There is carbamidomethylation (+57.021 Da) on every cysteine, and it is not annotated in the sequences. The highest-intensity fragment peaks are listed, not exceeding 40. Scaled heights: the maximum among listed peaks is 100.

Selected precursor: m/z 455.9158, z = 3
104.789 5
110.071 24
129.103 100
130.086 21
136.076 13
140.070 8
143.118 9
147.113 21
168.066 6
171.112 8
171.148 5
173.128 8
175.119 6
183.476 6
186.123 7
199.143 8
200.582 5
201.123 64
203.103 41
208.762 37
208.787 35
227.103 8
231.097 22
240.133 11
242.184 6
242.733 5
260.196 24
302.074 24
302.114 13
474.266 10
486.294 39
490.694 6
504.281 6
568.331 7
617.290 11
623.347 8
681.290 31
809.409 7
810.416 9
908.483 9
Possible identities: {"TEKVVADHPELK": "99%"}
Theoretical neutral mass: 1364.7300 Da
Mass error: -3.2 ppm
Intensity explained: 48%
Backbone bonds with an ion: 8 of 11
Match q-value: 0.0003
Protein: 6-phosphogluconate dehydrogenase, decarboxylating (BSQ49_07235, A0A3Q8CDJ1)
Residues: 39-50
Organism: Liquorilactobacillus hordei
Measured neutral mass: 1364.726 Da
Labelled peaks: 110.071 -> immonium H, 129.103 -> y1-H2O, 130.086 -> y1-NH3, 147.113 -> y1, 203.103 -> a2, 231.097 -> b2, 242.184 -> y2-H2O, 260.196 -> y2, 486.294 -> y4, 504.281 -> y9^2+, 568.331 -> y10^2+, 623.347 -> y5, 809.409 -> y7, 908.483 -> y8

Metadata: The sample: organism: Liquorilactobacillus hordei; strain: TMW 1.1822; material: whole culture cells; treatment: none (single culture); time: 10 hour; medium: water kefir medium. The proteins were cleaved with trypsin. Tandem mass spectra were obtained on Q Exactive HF by means of HCD fragmentation.